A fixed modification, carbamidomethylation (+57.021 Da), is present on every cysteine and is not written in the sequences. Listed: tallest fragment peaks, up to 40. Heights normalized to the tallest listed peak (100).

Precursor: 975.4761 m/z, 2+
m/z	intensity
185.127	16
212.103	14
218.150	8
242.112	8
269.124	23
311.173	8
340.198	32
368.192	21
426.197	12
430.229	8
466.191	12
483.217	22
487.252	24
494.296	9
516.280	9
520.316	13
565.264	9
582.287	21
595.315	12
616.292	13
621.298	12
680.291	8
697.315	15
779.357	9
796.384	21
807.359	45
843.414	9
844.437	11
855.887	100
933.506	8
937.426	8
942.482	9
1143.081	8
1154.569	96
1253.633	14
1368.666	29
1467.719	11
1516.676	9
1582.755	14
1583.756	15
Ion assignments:
- 1154.57: y11
- 340.20: a4
- 1368.67: y13
- 487.25: y5
- 269.12: b3
- 483.22: b5
- 796.38: b8
- 368.19: b4
- 582.29: b6
- 1583.76: y15 M+1
- 697.32: b7
- 212.10: internal PN
- 1253.63: y12
- 1582.76: y15
- 616.29: y6
- 466.19: b5-NH3
- 426.20: internal PNVD
- 1467.72: y14
- 779.36: b8-NH3
- 843.41: y8
- 565.26: b6-NH3
- 942.48: y9
- 218.15: y2
- 430.23: y4
- 311.17: internal PNV
- 680.29: b7-NH3
Best hit: GPNVDVDVPDVNIEGPDAK
Confidence: very strong, 99%
Chemical formula: C83H132N22O32
Share of listed intensity explained: 64%
From protein: Neuroblast differentiation-associated protein AHNAK (AHNAK, Q09666)
Precursor neutral mass: 1948.938 Da
Stretches of unproven order: G1-N3, P9-D10, N12-I13, P16-D17, A18-K19

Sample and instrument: Sample origin: Homo sapiens. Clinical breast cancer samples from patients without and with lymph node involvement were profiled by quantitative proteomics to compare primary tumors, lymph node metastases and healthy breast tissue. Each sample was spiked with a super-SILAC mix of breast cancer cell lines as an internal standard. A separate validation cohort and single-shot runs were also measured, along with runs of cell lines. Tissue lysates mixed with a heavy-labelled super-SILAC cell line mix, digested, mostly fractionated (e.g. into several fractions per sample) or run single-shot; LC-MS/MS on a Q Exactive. The spectra were recorded with HCD fragmentation.